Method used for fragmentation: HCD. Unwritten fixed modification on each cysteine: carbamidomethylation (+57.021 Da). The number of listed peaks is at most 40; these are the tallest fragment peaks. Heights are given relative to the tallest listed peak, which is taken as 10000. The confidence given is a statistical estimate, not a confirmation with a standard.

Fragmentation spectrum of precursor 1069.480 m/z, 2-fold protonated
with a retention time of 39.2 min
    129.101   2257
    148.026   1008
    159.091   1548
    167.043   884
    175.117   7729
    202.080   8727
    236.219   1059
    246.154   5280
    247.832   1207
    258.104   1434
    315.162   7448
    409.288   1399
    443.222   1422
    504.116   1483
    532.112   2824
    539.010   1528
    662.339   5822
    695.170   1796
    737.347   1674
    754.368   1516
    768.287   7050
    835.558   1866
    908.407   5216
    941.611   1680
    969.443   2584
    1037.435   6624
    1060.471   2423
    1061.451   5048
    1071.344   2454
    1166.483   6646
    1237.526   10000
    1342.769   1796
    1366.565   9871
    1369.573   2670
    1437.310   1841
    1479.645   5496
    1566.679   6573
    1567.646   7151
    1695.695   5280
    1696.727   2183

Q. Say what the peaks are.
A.
| m/z | ion |
|---|---|
| 175.117 | y1 |
| 662.339 | y5 |
| 908.407 | y7 |
| 1037.435 | y8 |
| 1166.483 | y9 |
| 1237.526 | y10 |
| 1366.565 | y11 |
| 1479.645 | y12 |
| 1566.679 | y13 |
| 202.080 | b2 |
| 315.162 | b3 |
| 443.222 | b4 |
| 754.368 | b7-H2O |
| 1060.471 | prec-H2O++ |
| 258.104 | QE internal |

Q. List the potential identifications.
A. SNLQESLEAEEMDEETKR
Probability: 0.99

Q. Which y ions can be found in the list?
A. y1, y5, y7, y8, y9, y10, y11, y12 and y13.

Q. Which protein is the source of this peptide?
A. Zinc finger FYVE domain-containing protein 1 (ZFYVE1, Q9HBF4), residues 124 to 141.

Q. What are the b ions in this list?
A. b2, b3 and b4.

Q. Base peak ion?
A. The ion y10 gives the peak at m/z 1237.526; it corresponds to the last 10 residues (AEEMDEETKR), charge 1+.